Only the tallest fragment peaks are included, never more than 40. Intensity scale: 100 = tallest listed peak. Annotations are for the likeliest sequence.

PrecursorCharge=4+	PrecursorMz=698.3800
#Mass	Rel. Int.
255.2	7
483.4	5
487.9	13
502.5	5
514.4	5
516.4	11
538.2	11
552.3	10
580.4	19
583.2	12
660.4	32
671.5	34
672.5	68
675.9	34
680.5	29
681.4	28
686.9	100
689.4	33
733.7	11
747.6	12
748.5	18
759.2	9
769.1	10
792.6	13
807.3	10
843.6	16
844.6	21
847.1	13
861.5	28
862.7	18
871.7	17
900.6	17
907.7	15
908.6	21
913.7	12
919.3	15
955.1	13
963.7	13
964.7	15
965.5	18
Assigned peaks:
- 516.4: y4
- 483.4: y8(2+)
- 538.2: b5
- 748.5: b7
- 861.5: b8
- 487.9: b9(2+)
- 913.7: b15(2+)
- 843.6: b8-18
- 955.1: b16-18(2+)
- 965.5: y8 or y15(2+)
- 862.7: b8 iso1
ID: ISSHIPLIIQFFM[Carbamidomethyl]LQTYGQQLQK
Conf.: 0.35
Other contenders: none
Precursor neutral mass: 2789.491 Da

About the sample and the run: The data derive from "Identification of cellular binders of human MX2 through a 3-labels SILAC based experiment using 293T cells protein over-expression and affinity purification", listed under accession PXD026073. Sampled organism(s): Homo sapiens. Recorded for this sample: strain: 293T; material: cell lysate; extract: streptavidin affinity purification. Digest: trypsin. MS used: LTQ Orbitrap Velos. Fragment tolerance: 0.5 m/z.